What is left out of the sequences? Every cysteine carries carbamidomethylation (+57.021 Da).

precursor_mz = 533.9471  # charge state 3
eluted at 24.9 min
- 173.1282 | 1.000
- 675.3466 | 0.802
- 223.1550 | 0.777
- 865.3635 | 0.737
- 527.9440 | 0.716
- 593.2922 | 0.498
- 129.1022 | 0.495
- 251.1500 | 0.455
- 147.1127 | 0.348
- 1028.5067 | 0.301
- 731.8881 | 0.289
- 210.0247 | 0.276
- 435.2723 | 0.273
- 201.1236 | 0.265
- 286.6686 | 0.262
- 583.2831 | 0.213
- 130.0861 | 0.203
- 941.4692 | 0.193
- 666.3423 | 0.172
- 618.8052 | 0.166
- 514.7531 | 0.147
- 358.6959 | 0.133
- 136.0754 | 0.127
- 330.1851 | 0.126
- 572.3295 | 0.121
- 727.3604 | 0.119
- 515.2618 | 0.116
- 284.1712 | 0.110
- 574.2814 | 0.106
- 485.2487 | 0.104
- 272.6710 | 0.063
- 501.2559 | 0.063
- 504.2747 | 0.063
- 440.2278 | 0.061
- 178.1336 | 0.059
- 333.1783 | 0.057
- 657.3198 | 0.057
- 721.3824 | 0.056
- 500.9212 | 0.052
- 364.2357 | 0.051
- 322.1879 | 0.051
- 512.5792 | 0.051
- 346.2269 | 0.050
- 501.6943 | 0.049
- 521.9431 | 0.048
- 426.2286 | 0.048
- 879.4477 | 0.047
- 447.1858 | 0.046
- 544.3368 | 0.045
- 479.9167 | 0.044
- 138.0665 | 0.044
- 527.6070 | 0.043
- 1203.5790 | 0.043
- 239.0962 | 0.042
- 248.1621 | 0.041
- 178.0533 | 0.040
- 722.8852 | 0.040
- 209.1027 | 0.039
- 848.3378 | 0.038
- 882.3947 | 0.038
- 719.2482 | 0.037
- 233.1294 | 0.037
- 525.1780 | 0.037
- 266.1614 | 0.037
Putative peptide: HILAHSGYKPYGEK
P(correct): 99%
Modified residues: none
Elemental formula: C74H110N20O20
Theoretical neutral mass: 1598.8205 Da
Error: -0.7 ppm
Protein: Zinc finger protein 669 (ZNF669, Q96BR6)
Species: Homo sapiens
Neutral mass: 1598.819 Da
Ion assignments: y1 at 147.1127, y3 at 333.1783, y5 at 593.2922, y6 at 721.3824, y8 at 941.4692, y9 at 1028.5067, y9++ at 514.7531, y10++ at 583.2831, y11++ at 618.8052, y12++ at 675.3466, y13++ at 731.8881, b2 at 251.1500, b3 at 364.2357, b4 at 435.2723, b5 at 572.3295, b5++ at 286.6686, b6++ at 330.1851, b7++ at 358.6959, b8 at 879.4477, b8++ at 440.2278, b9++ at 504.2747, b13++ at 727.3604, y1-H2O at 129.1022, y1-NH3 at 130.0861, y10-H2O++ at 574.2814, y12-H2O++ at 666.3423, y13-H2O++ at 722.8852, b3-H2O at 346.2269, a2 at 223.1550, a5 at 544.3368, p-H2O+++ at 527.9440, int(AH) at 209.1027, int(LAH) at 322.1879, int(PYGE) at 447.1858, Y immonium at 136.0754

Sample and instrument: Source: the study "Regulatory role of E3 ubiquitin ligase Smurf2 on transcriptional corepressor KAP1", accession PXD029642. Species: Homo sapiens. Conditions of this sample: strain: HEK293T; material: cells; genotype: FLAG-KAP1 overexpression. The enzyme used for digestion was trypsin. MS/MS on Q Exactive, fragmentation by HCD.